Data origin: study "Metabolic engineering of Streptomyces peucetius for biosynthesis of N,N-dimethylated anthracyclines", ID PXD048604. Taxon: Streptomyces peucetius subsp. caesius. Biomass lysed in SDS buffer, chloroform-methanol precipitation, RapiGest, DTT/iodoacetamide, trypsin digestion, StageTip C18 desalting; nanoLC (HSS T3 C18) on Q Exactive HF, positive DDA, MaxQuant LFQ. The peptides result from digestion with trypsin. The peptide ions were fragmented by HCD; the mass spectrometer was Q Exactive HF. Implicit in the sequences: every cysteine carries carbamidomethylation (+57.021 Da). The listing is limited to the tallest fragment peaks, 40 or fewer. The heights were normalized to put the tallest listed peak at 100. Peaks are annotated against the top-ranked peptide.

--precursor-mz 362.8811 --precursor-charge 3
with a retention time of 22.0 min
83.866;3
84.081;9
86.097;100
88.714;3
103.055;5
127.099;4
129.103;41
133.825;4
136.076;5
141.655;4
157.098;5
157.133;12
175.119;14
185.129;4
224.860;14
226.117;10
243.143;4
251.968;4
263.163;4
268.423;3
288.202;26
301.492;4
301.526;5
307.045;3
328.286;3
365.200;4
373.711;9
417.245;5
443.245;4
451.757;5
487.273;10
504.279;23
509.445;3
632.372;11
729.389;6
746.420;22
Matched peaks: 175.12 y1, 288.20 y2, 417.25 y3, 504.28 y4, 632.37 y5, 746.42 y6, 373.71 y6²⁺, 451.76 y8²⁺, 487.27 y9²⁺, 185.13 b2, 729.39 y6-NH3, 365.20 y6-NH3²⁺, 443.25 y8-NH3²⁺, 157.13 a2, 129.10 GV-CO internal, 157.10 GV internal, 243.14 NK internal, 84.08 immonium K-NH3, 86.10 immonium L/I
Call: IAGVNKSEIR (very strong)
Modifications: none; Chemical formula: C46H83N15O15; Theoretical neutral mass: 1085.6193 Da; Mass error: +2.0 ppm; Share of listed intensity explained: 80%; Bond coverage: 8 of 9; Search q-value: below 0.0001; Organism: Streptomyces peucetius; Measured neutral mass: 1085.621 Da; Residues whose order the peaks leave open: G3-V4